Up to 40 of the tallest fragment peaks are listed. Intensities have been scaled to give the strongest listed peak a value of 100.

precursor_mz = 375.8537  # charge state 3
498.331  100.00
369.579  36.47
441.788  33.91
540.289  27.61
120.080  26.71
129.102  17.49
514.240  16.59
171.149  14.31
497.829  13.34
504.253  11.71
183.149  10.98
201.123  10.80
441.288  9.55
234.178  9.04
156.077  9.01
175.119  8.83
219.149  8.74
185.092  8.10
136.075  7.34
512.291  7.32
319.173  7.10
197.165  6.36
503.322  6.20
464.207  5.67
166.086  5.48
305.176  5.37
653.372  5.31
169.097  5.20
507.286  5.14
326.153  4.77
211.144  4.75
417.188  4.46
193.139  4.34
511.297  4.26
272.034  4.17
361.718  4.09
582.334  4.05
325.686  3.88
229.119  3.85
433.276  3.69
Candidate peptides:
  VVFEHPFNH (0.99)
Molecular formula: C54H72N14O13; Theoretical neutral mass: 1124.5403 Da; Mass error: -0.9 ppm; Bond coverage: 5 of 8; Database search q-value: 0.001; Taxon: Homo sapiens; Observed mass: 1124.539 Da; Residues whose order the peaks leave open: F3-E4, F7-N8
Peak annotations: 120.080 (Imm-F), 156.077 (y(1)), 171.149 (a(2)), 326.153 (y(5)^2), 417.188 (y(3)), 464.207 (y(7)^2), 514.240 (y(4))

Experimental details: Origin (species): Homo sapiens. Experimental condition: strain: LP-1; material: cell line MHC class I immunopeptides; extract: 20% acetonitrile C18 elution. Proteolytic digestion was not part of the sample preparation. Instrument used: Q Exactive. Fragmentation used: HCD.